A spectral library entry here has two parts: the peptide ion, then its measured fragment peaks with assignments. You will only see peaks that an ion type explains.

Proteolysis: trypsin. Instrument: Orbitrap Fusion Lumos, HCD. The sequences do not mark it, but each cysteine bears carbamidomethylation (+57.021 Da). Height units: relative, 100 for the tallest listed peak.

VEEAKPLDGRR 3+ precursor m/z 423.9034
112.087   7 = imm R-NH3; 175.119   25 = y1; 194.625   59 = y3++; 201.124   44 = a2; 229.119   27 = b2
357.209   29 = y6++; 388.241   11 = y3; 421.255   14 = y7++; 456.774   40 = y8++; 512.293   33 = y9-H2O++
521.295   89 = y9++; 576.810   26 = y10-H2O++; 585.816   100 = y10++; 695.394   16 = y6-H2O; 696.384   19 = y6-NH3
713.401   8 = y6
How sure: 99%